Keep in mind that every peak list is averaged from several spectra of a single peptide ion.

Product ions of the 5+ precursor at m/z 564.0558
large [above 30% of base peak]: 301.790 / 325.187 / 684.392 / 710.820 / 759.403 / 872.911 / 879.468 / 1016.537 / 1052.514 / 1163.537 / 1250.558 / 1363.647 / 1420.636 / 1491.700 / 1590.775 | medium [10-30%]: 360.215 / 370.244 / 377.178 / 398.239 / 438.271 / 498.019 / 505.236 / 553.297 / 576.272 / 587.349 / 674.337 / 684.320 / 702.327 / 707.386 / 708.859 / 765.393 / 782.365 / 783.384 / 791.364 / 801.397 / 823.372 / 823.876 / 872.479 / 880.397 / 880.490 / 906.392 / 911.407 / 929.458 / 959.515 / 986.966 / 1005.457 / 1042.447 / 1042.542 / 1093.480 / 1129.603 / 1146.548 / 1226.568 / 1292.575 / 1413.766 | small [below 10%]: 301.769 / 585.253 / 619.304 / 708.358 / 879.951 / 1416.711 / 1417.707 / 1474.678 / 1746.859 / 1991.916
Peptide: H[+79.9663]VKVET[+79.9663]TDGVVQLSGTVDSQAQSDR (tentative); else H[+79.9663]VKVETT[+79.9663]DGVVQLSGTVDSQAQSDR (tentative)
Localization is not certain.
Organism: Escherichia coli
Fragment matches, assuming the first:
y(12): 1250.558
y(14): 1491.700
y(15): 1590.775
y(11): 1163.537
y(13): 1363.647
y(8): 906.392
y(7): 791.364
y(5): 576.272
y(3): 377.178
y(9): 1005.457
y(4): 505.236
y(14)-NH3: 1474.678
y(17): 1746.859

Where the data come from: The sample was prepared from Escherichia coli. Fragmentation | HCD.